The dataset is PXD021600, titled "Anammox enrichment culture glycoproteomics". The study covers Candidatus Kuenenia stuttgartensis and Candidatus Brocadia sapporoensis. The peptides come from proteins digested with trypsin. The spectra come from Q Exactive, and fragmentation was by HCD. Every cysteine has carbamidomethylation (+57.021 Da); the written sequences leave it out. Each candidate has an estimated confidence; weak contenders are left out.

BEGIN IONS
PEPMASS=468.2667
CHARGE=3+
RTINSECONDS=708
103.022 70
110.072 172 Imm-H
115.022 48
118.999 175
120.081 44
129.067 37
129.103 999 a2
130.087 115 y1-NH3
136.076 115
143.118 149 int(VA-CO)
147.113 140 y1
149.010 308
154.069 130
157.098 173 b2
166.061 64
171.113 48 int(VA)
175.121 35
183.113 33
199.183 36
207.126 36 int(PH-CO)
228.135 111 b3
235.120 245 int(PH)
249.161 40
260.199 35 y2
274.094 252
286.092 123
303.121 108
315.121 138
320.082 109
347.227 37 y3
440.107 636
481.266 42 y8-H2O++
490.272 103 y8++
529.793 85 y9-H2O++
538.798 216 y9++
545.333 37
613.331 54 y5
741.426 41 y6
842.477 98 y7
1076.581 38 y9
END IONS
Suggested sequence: GVAVPHTKHESIK
Confidence in the match: 99%
PTMs: none | Chemical formula: C62H103N19O18 | Calculated monoisotopic mass: 1401.7728 Da | Intensity explained: 54% | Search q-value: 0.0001 | Protein match: PTS EIIA type-2 domain-containing protein (ptsN_3, A0A2C9CFF5) | Location: 64-76 | Order not shown by the fragments: G1-V2, H9-E10